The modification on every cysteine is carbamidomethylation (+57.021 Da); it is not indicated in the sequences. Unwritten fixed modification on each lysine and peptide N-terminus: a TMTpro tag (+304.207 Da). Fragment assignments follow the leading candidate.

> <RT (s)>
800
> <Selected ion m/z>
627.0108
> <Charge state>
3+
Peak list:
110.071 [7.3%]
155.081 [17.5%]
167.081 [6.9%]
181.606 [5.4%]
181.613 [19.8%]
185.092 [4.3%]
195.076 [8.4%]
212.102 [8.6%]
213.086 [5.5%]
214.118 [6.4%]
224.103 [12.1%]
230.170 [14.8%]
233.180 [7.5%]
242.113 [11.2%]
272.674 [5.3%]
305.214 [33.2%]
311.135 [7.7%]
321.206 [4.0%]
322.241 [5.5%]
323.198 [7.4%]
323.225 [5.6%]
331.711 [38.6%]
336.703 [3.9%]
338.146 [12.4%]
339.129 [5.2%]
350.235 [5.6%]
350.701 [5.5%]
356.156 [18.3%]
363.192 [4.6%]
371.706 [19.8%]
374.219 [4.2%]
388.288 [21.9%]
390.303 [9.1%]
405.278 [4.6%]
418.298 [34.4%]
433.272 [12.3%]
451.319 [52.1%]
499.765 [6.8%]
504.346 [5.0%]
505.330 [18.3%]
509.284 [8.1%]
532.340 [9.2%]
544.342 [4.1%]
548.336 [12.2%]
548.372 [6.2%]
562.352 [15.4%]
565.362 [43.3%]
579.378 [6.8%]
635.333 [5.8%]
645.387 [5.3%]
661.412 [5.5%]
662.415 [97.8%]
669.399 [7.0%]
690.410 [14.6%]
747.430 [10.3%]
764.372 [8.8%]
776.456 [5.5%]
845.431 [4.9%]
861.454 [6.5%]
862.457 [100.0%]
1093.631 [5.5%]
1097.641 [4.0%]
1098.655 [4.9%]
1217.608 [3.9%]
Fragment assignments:
451.319	y1
565.362	y2
662.415	y3
331.711	y3^2+
776.456	y4
509.284	y7^2+
418.298	b1
505.330	b2
562.352	b3
690.410	b4
747.430	b5
862.457	b6
1217.608	b10
548.336	y2-NH3
645.387	y3-NH3
323.198	y3-NH3^2+
544.342	b3-H2O
845.431	b6-NH3
390.303	a1
155.081	internal PG
185.092	internal DP-CO
212.102	internal NP
213.086	internal DP
224.103	internal PGS-H2O
242.113	internal PGS
356.156	internal PGSN
305.214	intact tag
Best match: LSGQGDPGSNPNK - 99%
Mods: only the fixed ones | Chemical formula: C67[13C]14H133N19[15N]4O27 | Calculated monoisotopic mass: 1878.0092 Da | Protein's organism: Homo sapiens | Measured neutral mass: 1878.011 Da | Specificity: one end was not made by the enzyme | Order taken from the database: P7-S9

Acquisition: Derived from Homo sapiens. For digestion, trypsin was used. MS/MS on Orbitrap Eclipse, fragmentation by HCD.